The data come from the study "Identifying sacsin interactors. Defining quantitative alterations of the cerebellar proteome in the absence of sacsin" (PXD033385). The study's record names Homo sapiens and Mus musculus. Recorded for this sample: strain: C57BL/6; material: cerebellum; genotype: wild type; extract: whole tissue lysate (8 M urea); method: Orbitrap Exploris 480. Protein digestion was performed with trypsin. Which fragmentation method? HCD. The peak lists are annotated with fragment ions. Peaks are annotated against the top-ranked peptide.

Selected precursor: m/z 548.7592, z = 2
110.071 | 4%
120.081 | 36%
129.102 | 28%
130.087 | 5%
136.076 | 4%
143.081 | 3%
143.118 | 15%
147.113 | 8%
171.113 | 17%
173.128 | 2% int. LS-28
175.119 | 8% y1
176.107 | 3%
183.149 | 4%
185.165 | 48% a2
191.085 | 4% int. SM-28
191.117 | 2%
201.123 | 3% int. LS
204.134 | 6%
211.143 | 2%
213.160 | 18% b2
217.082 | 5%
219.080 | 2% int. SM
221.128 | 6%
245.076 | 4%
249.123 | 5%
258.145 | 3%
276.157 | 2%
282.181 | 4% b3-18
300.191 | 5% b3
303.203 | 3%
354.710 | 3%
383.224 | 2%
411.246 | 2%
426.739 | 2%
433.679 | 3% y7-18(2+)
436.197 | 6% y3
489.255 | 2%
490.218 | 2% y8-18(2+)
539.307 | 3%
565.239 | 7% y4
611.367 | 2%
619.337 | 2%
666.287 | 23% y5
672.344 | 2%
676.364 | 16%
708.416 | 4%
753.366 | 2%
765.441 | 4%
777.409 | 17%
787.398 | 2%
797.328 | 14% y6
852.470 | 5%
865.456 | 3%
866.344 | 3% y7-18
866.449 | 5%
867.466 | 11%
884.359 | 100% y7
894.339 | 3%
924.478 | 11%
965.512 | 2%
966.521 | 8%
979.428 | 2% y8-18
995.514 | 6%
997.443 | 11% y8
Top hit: VLSMTETC[Carbamidomethyl]R (almost certain)
Mods: carbamidomethylation on C8
Matched intensity: 48%
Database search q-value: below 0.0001
Residues whose order the peaks leave open: T7-C8
Likely co-fragmented peptide: VAFTGSTQVGK (2+), giving 147.113 y1; 171.113 b2; 204.134 y2; 303.203 y3; 619.337 y6; 676.364 y7; 777.409 y8; 924.478 y9; 995.514 y10